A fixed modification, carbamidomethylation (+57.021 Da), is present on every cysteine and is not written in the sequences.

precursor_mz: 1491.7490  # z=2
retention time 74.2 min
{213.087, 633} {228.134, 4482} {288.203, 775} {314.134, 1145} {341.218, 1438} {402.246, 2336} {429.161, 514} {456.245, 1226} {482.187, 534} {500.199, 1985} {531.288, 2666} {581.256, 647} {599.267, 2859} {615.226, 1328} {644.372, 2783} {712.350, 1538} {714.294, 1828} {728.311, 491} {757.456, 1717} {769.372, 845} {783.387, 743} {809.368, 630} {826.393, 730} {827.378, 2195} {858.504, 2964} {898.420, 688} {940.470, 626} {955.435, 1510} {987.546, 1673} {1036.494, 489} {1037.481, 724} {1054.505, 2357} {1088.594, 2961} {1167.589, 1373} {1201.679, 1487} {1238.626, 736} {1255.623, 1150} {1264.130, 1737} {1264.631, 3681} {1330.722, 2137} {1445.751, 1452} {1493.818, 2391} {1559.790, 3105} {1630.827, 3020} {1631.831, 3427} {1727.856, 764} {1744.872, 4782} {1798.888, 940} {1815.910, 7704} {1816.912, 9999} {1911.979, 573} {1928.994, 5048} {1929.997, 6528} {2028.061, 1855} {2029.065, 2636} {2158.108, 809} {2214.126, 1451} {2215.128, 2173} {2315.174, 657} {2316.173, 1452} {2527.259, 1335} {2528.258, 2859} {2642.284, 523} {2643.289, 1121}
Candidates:
#1 NIIDPDTGEVIANANDELTETLLENLR, high
Mods: none; Theoretical neutral mass: 2981.4829 Da; Error: +0.2 ppm; Backbone bonds with an ion: 23 of 26; Protein match: DNA-directed RNA polymerase subunit beta (rpoB, Q0K606); Protein's organism: Cupriavidus necator; Observed mass: 2981.483 Da
Peaks accounted for:
| m/z | ion |
|---|---|
| 213.09 | int. DP |
| 228.13 | b2 |
| 288.20 | y2 |
| 314.13 | int. PDT |
| 341.22 | b3 |
| 402.25 | y3 |
| 429.16 | int. DPDT |
| 456.25 | b4 |
| 500.20 | int. PDTGE |
| 531.29 | y4 |
| 599.27 | int. PDTGEV |
| 644.37 | y5 |
| 757.46 | y6 |
| 769.37 | b7 |
| 809.37 | b8-NH3 |
| 826.39 | b8 |
| 858.50 | y7 |
| 955.44 | b9 |
| 987.55 | y8 |
| 1036.49 | b10-H2O |
| 1037.48 | b10-NH3 |
| 1054.51 | b10 |
| 1088.59 | y9 |
| 1167.59 | b11 |
| 1201.68 | y10 |
| 1238.63 | b12 |
| 1255.62 | y23-NH3++ |
| 1264.13 | y23++ |
| 1264.63 | y23++ iso1 |
| 1330.72 | y11 |
| 1445.75 | y12 |
| 1559.79 | y13 |
| 1630.83 | y14 |
| 1631.83 | y14 iso1 |
| 1727.86 | y15-NH3 |
| 1744.87 | y15 |
| 1798.89 | y16-NH3 |
| 1815.91 | y16 |
| 1816.91 | y16 iso1 |
| 1911.98 | y17-NH3 |
| 1928.99 | y17 |
| 1930.00 | y17 iso1 |
| 2028.06 | y18 |
| 2029.07 | y18 iso1 |
| 2214.13 | y20 |
| 2215.13 | y20 iso1 |
| 2315.17 | y21 |
| 2316.17 | y21 iso1 |
| 2527.26 | y23 |
| 2528.26 | y23 iso1 |
| 2642.28 | y24 |
| 2643.29 | y24 iso1 |

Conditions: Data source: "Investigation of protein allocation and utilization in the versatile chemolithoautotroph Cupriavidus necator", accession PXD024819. The sample comes from Cupriavidus necator H16. The sample: strain: H16 (DSM 428); genome: GCA_000009285.2; material: whole cells; setting: chemostat steady state; medium: minimal medium, ammonium limitation (fructose carbon source); dilution rate: 0.20 per hour. The enzyme used for digestion was trypsin. Mass spectrometer: Q Exactive HF. Fragmentation method: HCD.